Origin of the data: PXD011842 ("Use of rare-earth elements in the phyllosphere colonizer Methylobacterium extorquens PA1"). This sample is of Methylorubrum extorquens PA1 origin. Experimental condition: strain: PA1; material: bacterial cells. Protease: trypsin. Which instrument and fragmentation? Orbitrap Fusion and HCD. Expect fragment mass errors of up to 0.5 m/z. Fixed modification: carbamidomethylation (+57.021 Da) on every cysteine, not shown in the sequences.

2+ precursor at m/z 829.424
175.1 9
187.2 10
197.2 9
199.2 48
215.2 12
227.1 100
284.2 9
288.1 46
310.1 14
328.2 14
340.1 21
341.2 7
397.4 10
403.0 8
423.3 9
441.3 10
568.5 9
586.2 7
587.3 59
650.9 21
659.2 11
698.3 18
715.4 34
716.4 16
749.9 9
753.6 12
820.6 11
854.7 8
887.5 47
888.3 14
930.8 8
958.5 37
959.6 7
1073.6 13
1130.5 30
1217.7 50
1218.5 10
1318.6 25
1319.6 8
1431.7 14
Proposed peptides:
1. LLLTSGDAGDQPSDLR - 0.99
PTMs: none | Theoretical neutral mass: 1656.8319 Da | Explained intensity: 80% | Cleavages seen: 11 of 15 | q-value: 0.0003 | Source protein: Response regulator (BK022_16860, A0A1S1P3W7) | Residues: 88-103 | Protein's organism: Methylorubrum extorquens | Neutral mass: 1656.833 Da | Order not fixed by the main ion series: G9-D10, P12-D14
Annotation:
y_1: 175.1
y_2: 288.1
y_5: 587.3
y_6: 715.4
y_8: 887.5
y_9: 958.5
y_10: 1073.6
y_11: 1130.5
y_12: 1217.7
y_13: 1318.6
y_14: 1431.7
b_2: 227.1
b_3: 340.1
b_4: 441.3
y_13-H2O^2: 650.9
b_4-H2O: 423.3
b_8-H2O: 753.6
a_2: 199.2
precursor-H2O^2: 820.6
y_6 M+1: 716.4
y_8 M+1: 888.3
y_9 M+1: 959.6
y_12 M+1: 1218.5
y_13 M+1: 1319.6